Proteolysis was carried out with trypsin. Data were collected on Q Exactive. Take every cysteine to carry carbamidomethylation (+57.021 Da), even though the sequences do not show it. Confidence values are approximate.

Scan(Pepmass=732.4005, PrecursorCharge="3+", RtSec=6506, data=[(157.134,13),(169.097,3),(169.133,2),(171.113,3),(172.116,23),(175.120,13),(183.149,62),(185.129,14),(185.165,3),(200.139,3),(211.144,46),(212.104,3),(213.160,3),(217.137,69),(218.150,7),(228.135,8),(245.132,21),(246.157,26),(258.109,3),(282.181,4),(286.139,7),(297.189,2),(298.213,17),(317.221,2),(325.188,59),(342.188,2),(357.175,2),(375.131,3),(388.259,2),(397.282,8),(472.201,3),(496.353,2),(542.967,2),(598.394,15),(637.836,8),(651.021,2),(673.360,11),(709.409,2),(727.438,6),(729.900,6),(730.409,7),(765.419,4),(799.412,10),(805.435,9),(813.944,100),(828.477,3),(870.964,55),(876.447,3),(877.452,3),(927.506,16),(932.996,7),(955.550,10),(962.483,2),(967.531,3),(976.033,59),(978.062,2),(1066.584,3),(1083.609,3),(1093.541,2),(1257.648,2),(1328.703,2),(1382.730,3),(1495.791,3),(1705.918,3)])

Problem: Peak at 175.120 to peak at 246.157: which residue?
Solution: A residue mass of 71.037, that of alanine (A), matches the observed gap of 71.037.

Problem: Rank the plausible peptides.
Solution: MLPLNPALAATFRPPVMEAR 99%

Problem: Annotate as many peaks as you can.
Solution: 813.94: y15++ | 217.14: a2+ | 183.15: LP-CO internal | 976.03: y18++ | 325.19: PLN internal | 870.96: y16++ | 211.14: LP internal | 246.16: y2+ | 245.13: b2+ | 927.51: y17++ | 185.13: AL internal | 175.12: y1+ | 157.13: AL-CO internal | 673.36: y12++ | 799.41: y7+ | 805.44: y15-NH3++ | 228.14: LN internal | 637.84: y11++ | 729.90: y13++ | 282.18: PAL internal | 765.42: y14++ | 200.14: LN-CO internal | 212.10: NP internal | 169.10: PA internal | 651.02: y18+++ | 1257.65: y11-NH3+ | 342.19: b3+